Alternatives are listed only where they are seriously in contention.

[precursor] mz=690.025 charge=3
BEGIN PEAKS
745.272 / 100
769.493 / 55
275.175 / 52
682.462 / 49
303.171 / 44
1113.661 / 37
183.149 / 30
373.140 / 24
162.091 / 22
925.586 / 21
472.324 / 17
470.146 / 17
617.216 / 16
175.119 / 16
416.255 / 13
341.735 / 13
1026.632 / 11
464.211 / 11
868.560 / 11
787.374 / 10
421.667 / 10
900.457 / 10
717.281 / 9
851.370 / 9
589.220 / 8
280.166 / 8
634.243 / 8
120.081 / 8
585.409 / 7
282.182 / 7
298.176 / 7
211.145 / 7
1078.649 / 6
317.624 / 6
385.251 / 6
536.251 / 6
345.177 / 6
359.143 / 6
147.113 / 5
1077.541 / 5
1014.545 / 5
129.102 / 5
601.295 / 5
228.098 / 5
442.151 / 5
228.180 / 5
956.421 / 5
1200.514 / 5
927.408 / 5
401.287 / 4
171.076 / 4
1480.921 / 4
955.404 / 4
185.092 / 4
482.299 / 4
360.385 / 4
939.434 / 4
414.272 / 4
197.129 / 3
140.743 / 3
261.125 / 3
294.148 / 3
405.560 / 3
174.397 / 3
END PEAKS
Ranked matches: {"C(cam)DH(cam)FQPISTGVSPLALIR": "30%", "(cam)-C(cam)DHFQPISTGVSPLALIR": "30%", "C(cam)D(cam)HFQPISTGVSPLALIR": "15%"}
These differ only in where the modification sits.
Neutral mass: 2067.053 Da
Labelled peaks, assuming the first: 120.081 imm. F, 175.119 y1, 183.149 int. PI-28, 185.092 int. SP, 211.145 int. PI, 280.166 int. PIS-18, 282.182 int. PLA, 298.176 int. PIS, 341.735 y6^2, 345.177 int. STGV, 373.140 b5^2, 385.251 y7^2, 401.287 y3, 421.667 b6^2, 442.151 a3, 470.146 b3, 472.324 y4, 585.409 y5, 589.220 a4, 617.216 b4, 682.462 y6, 717.281 a5, 745.272 b5, 769.493 y7, 868.560 y8, 925.586 y9, 955.404 b7, 1026.632 y10, 1113.661 y11, 1200.514 b10

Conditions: enzyme=trypsin. Acquisition was done on Q Exactive.